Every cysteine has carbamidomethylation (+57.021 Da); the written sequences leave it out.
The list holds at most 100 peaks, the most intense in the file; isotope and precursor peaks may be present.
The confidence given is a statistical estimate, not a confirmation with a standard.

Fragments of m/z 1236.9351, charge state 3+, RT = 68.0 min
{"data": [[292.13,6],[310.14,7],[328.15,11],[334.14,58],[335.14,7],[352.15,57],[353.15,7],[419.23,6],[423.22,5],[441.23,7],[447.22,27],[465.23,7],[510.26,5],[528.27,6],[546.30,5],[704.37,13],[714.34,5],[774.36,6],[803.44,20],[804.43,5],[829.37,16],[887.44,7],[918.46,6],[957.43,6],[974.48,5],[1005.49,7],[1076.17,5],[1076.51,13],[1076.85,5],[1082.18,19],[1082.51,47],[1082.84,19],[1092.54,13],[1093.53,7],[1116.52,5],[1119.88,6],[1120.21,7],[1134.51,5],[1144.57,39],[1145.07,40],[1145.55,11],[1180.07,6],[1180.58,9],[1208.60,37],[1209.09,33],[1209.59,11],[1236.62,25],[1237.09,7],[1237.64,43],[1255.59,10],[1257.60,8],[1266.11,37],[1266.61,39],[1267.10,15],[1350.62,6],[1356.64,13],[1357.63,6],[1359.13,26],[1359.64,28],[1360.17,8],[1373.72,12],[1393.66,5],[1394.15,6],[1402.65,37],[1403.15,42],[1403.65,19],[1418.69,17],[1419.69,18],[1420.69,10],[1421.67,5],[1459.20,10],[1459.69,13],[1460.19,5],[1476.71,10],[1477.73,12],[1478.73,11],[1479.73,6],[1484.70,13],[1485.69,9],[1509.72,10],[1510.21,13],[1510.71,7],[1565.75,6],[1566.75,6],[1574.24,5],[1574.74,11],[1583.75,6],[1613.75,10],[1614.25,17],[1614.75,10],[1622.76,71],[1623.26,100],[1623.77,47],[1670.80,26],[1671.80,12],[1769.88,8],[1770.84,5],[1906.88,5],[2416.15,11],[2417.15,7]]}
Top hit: SYTLPETLSWN[Deamidated]GAPGNLHVSVQTYSSDVGTGAATAR (almost certain, 99%)
Formula: C161H246N44O57
Monoisotopic mass: 3707.7703 Da
Precursor error: +3.5 ppm
Bonds covered: 24 of 35
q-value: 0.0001
Organism: Psylliodes chrysocephalus
Neutral mass: 3707.783 Da
Explained peaks:
* 546.30 = y6
* 704.37 = y8 +GT
* 803.44 = y9 +V
* 918.46 = y10 +D
* 1005.49 = y11 +S
* 1092.54 = y12 +S
* 1255.59 = y13 +Y
* 1356.64 = y14 +T
* 1484.70 = y15 +Q
* 1583.75 = y16 +V
* 1670.80 = y17 +S
* 1769.88 = y18 +V
* 1906.88 = y19 +H
* 1144.57 = y23++
* 1180.07 = y24++ +A
* 2416.15 = y25 +G
* 1208.60 = y25++
* 1266.11 = y26++ +N[Deamidated]
* 1359.13 = y27++ +W
* 1402.65 = y28++ +S
* 1459.20 = y29++ +L
* 1509.72 = y30++ +T
* 1574.24 = y31++ +E
* 1622.76 = y32++ +P
* 1119.88 = y33+++ +L
* 352.15 = b3 +SYT
* 465.23 = b4 +L
* 1350.62 = b12
* 1421.67 = b13 +A
* 1565.75 = y16-H2O
* 1566.75 = y16-NH3
* 1257.60 = y26-NH3++
* 1393.66 = y28-H2O++
* 1613.75 = y32-H2O++
* 334.14 = b3-H2O
* 447.22 = b4-H2O
* 774.36 = b7-H2O
* 887.44 = b8-H2O
* 974.48 = b9-H2O
* 310.14 = internal-PET-H2O
* 328.15 = internal-PET
* 441.23 = internal-TLPE
* 528.27 = internal-PETLS
* 335.14 = b3-H2O M+1
* 353.15 = b3 M+1
* 804.43 = y9 M+1
* 1120.21 = y33+++ M+1
* 1145.07 = y23++ M+1
* 1180.58 = y24++ M+1
* 1209.09 = y25++ M+1
* 1209.59 = y25++ M+2
* 1266.61 = y26++ M+1
* 1359.64 = y27++ M+1
* 1403.15 = y28++ M+1
* 1403.65 = y28++ M+2
* 1459.69 = y29++ M+1
* 1460.19 = y29++ M+2
* 1510.21 = y30++ M+1
* 1510.71 = y30++ M+2
* 1574.74 = y31++ M+1
* 1614.25 = y32-H2O++ M+1
* 1614.75 = y32-H2O++ M+2
* 1623.26 = y32++ M+1
* 1623.77 = y32++ M+2
* 1671.80 = y17 M+1
* 2417.15 = y25 M+1

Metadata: Species sampled: Psylliodes chrysocephalus. Cleaved with trypsin. Tandem mass spectra were obtained on Q Exactive by means of HCD fragmentation.